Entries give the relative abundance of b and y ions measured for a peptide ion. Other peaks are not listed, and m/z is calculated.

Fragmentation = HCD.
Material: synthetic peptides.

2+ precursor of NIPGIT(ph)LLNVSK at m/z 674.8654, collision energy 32
147.11 <90> y1
228.13 <110> b2
234.14 <110> y2
333.21 <30> y3
447.26 <80> y4
560.34 <120> y5
561.30 <1000> y10++
673.42 <140> y6
789.39 <40> b7
854.44 <20> y7
1121.60 <250> y10

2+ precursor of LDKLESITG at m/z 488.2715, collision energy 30
177.09 <1000> y2
229.12 <60> b2
290.17 <10> y3
343.69 <20> b6++
357.21 <40> b3
400.23 <20> b7++
450.76 <220> b8++
470.30 <60> b4
599.34 <150> b5
686.37 <300> b6
747.42 <70> y7
799.46 <360> b7
862.45 <70> y8

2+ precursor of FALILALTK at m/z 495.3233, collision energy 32
147.11 <140> y1
219.11 <1000> b2
248.16 <270> y2
332.20 <320> b3
361.24 <260> y3
386.27 <30> y7++
432.28 <300> y4
445.28 <30> b4
545.37 <840> y5
658.45 <730> y6
771.53 <980> y7
842.57 <380> y8

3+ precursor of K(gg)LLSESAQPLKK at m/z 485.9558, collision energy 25
147.11 <130> y1
243.18 <100> y4++
275.21 <70> y2
307.21 <20> y5++
342.72 <80> y6++
356.23 <120> b2
386.24 <220> y7++
388.29 <30> y3
422.23 <70> b7++
450.76 <60> y8++
469.31 <140> b3
485.34 <1000> y4
494.28 <210> y9++
550.82 <490> y10++
556.35 <70> b4
607.36 <130> y11++
613.40 <120> y5
684.44 <120> y6
685.39 <180> b5
771.47 <140> y7
772.42 <190> b6
843.46 <220> b7
900.51 <40> y8
971.52 <70> b8
987.55 <60> y9
1181.65 <20> b10

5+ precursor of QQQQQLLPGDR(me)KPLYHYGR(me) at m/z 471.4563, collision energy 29
189.13 <10> y1
246.16 <20> y2
257.12 <90> b2
273.64 <60> y4++
355.17 <30> y5++
385.18 <50> b3
406.57 <20> y9+++
409.22 <90> y3
460.24 <20> y7++
463.92 <20> y11+++
496.27 <1000> y12+++
513.24 <50> b4
533.96 <140> y13+++
546.28 <90> y4
571.66 <10> y14+++
609.35 <30> y9++
641.30 <80> b5
695.37 <50> y11++
709.34 <40> y5
743.90 <190> y12++
754.38 <40> b6
800.44 <20> y13++
919.48 <10> y7

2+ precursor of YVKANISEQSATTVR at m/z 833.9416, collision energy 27
175.12 <45> y1
263.14 <91> b2
391.23 <91> b3
462.27 <182> b4
576.31 <91> b5
634.35 <45> y6
689.40 <182> b6
702.88 <1000> y13++
752.41 <91> y14++
762.41 <91> y7
891.45 <91> y8
978.49 <545> y9
1091.57 <182> y10
1205.61 <364> y11
1276.65 <455> y12
1404.74 <136> y13

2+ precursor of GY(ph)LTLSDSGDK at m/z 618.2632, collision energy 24
147.11 <40> y1
262.14 <20> y2
301.06 <900> b2
319.16 <40> y3
406.19 <200> y4
414.14 <590> b3
468.24 <30> y9++
515.19 <410> b4
521.22 <180> y5
589.75 <110> y10++
608.25 <980> y6
628.27 <180> b5
715.31 <40> b6
721.34 <680> y7
822.38 <1000> y8
935.47 <540> y9
1089.41 <20> b10

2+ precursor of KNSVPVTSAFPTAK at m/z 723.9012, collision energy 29
147.11 <30> y1
218.15 <40> y2
243.15 <80> b2
319.20 <20> y3
330.18 <30> b3
416.25 <200> y4
429.25 <210> b4
509.78 <20> y10++
563.32 <50> y5
625.37 <10> b6
634.36 <20> y6
721.39 <40> y7
822.44 <60> y8
884.48 <30> b9
921.50 <20> y9
1018.56 <1000> y10
1031.55 <80> b10
1117.63 <40> y11
1204.66 <100> y12
1318.70 <110> y13

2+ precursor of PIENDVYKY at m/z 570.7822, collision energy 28
182.08 <770> y1
211.14 <400> b2
310.18 <440> y2
340.19 <190> b3
454.23 <70> b4
473.24 <220> y3
480.25 <140> b8++
522.26 <20> y8++
569.26 <340> b5
572.31 <100> y4
668.33 <310> b6
687.33 <60> y5
801.38 <200> y6
831.39 <290> b7
930.42 <1000> y7
959.48 <280> b8
1043.50 <370> y8

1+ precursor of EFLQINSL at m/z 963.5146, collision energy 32
219.13 <50> y2
277.12 <1000> b2
333.18 <70> y3
390.20 <500> b3
446.26 <40> y4
518.26 <620> b4
631.34 <140> b5

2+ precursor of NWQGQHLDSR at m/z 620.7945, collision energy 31
175.12 <40> y1
262.15 <860> y2
301.13 <190> b2
377.18 <140> y3
406.70 <40> y7++
429.19 <110> b3
470.73 <90> y8++
486.21 <30> b4
490.26 <120> y4
563.77 <190> y9++
627.32 <250> y5
751.33 <40> b6
755.38 <80> y6
812.40 <1000> y7
864.41 <40> b7
940.46 <670> y8
979.44 <210> b8

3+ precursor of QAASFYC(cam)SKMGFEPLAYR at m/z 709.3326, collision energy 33
136.07 <230> Imm-Y
175.12 <180> y1
200.10 <220> b2
271.14 <100> b3
310.18 <160> y5++
338.18 <110> y2
409.22 <160> y3
522.30 <100> y4
606.32 <100> y10++
619.36 <1000> y5
649.83 <80> y11++
729.85 <280> y12++
748.40 <280> y6
811.38 <210> y13++
884.91 <100> y14++
895.47 <180> y7
928.43 <90> y15++
952.49 <820> y8
963.95 <160> y16++
999.47 <50> y17++
1083.53 <610> y9
1211.62 <90> y10
1298.66 <150> y11
1458.69 <50> y12